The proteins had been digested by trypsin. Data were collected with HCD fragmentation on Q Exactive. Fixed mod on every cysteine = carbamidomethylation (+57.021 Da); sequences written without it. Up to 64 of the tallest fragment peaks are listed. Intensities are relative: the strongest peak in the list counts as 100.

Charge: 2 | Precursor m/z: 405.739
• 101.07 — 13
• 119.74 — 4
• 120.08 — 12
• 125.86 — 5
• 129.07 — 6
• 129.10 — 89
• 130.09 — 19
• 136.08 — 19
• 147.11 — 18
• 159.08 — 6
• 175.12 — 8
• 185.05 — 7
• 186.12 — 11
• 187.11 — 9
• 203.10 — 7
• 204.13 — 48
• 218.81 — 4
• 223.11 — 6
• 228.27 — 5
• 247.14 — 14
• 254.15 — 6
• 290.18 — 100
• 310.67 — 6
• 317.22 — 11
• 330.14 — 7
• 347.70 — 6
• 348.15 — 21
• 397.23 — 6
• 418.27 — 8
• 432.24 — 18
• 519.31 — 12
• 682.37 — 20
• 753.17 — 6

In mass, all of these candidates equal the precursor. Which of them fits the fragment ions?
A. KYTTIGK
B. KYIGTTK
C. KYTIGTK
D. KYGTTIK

A, namely KYTTIGK. Series b and y, matched ions: 6 for A, 3 for B, 4 for C and 3 for D.

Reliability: confident
Matched peaks:
ion	m/z
y1	147.11
y2	204.13
y3	317.22
y4	418.27
y5	519.31
y6	682.37
y1-H2O	129.10
y1-NH3	130.09
y2-H2O	186.12
y2-NH3	187.11
p-NH3²⁺	397.23
Y immonium	136.08